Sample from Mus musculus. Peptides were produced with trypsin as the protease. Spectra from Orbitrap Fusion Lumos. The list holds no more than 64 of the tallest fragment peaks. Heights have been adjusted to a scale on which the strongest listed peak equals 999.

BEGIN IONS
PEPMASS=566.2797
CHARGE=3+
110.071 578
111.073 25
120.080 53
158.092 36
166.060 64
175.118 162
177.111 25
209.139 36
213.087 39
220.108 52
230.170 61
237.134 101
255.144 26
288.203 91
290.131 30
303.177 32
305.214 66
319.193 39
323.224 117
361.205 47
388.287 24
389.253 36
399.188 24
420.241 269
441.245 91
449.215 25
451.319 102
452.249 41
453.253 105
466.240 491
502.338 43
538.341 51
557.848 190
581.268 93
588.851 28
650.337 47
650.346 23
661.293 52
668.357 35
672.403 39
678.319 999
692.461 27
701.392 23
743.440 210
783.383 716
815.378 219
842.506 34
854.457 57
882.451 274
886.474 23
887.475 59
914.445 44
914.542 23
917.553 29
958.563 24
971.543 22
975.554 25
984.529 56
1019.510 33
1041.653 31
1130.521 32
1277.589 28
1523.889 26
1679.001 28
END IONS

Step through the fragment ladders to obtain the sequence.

The 3+ precursor ion, m/z 566.2797, has neutral mass 1695.817 Da.

Reading the y ions from the C-terminus, with water plus a proton (19.018) as the start:
y1 175.118: +156.100 = R
y 303.177: +128.059 = tentatively Q, or A + G, order unknown
y 466.240: +163.063 = Y
y 581.268: +115.028 = D
y 678.319: +97.051 = P
y 815.378: +137.059 = H
y 914.445: +99.067 = V
y 1130.521: +216.076 = tentatively C + L/I, or D + T, or E + S, order unknown
y 1277.589: +147.068 = F
Last y ion to MH+: 419.24 = maybe D, after taking off the terminal +304.21

We read the b series from the N-terminus, starting from a proton (1.007):
b1 420.241: +419.234 = maybe D, after taking off the terminal +304.21
b3 668.357: +248.116 = tentatively F + T, order unknown
b4 783.383: +115.026 = D
b5 882.451: +99.068 = V
b6 1019.510: +137.059 = H

b 668.357 plus y 1130.521 differs from the neutral mass plus two protons by 101.05 = T

Sequence with mass gaps: [419.234 Da]FTDVHPDY[128.059 Da]R.

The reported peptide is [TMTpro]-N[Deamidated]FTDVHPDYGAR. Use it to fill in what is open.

The gap of 419.234 is [TMTpro]-N[Deamidated], calculated 419.234.
The gap of 128.059 is GA, calculated 128.059.
Its calculated mass is 1695.818 Da, and the precursor gives 1695.817.

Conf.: 0.99
Annotated peaks:
  110.071 immonium H
  111.073 immonium H iso1
  120.080 immonium F
  158.092 y1-17
  175.118 y1
  209.139 int. VH-28
  213.087 int. PD
  237.134 int. VH
  303.177 y3
  305.214 whole tag
  399.188 y7-18^2
  420.241 b1
  449.215 y4-17
  466.240 y4
  581.268 y5
  650.346 b3-18
  661.293 y6-17
  668.357 b3
  678.319 y6
  783.383 b4
  815.378 y7
  854.457 a5
  882.451 b5
  914.445 y8
  1019.510 b6
  1130.521 y10
  1277.589 y11